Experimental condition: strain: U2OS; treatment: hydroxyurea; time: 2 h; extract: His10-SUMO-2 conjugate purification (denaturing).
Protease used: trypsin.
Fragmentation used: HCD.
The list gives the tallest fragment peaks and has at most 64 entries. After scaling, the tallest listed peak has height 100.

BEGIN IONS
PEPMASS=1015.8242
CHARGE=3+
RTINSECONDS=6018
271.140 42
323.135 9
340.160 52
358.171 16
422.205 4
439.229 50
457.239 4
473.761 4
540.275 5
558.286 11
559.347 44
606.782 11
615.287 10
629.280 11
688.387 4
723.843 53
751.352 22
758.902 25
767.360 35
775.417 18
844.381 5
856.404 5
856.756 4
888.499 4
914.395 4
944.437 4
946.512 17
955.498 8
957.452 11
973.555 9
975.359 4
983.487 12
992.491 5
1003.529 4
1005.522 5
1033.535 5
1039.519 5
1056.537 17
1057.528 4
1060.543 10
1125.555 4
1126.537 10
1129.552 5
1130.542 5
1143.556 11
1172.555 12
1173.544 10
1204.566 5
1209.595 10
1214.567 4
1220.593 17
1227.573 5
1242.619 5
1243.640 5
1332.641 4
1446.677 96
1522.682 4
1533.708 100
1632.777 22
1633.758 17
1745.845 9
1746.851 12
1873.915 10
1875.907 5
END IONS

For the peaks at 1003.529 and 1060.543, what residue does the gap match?
Peak-to-peak difference 57.014; matches glycine (G), residue mass 57.021.

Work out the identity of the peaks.
m/z 559.347: y5
m/z 688.387: y6 +E
m/z 775.417: y7 +S
m/z 888.499: y8 +L
m/z 1003.529: y9 +D
m/z 1060.543: y10 +G
m/z 1220.593: y11 +C[Carbamidomethyl]
m/z 1446.677: y13 +PE
m/z 723.843: y13 2+
m/z 1533.708: y14 +S
m/z 767.360: y14 2+
m/z 1632.777: y15 +V
m/z 1745.845: y16 +L
m/z 1873.915: y18 +GA
m/z 271.140: b2 +[Carbamyl]-QV
m/z 358.171: b3 +S
m/z 457.239: b4 +V
m/z 558.286: b5 +T
m/z 844.381: b8 +NDG
m/z 1172.555: b11 +SQL
m/z 340.160: b3-H2O
m/z 439.229: b4-H2O
m/z 540.275: b5-H2O
m/z 914.395: b9-NH3
m/z 1746.851: y16 13C

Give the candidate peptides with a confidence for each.
[Carbamyl]-QVSVTNDGSQLGALVSPEC[Carbamidomethyl]GDLSEPTTLK
Estimated probability: 99%
Runners-up: none

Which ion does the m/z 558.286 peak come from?
You are looking at b5 at m/z 558.286, which corresponds to the first 5 residues (QVSVT), charge 1+.

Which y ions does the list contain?
y5, y6, y7, y8, y9, y10, y11, y13, y14, y15, y16 and y18.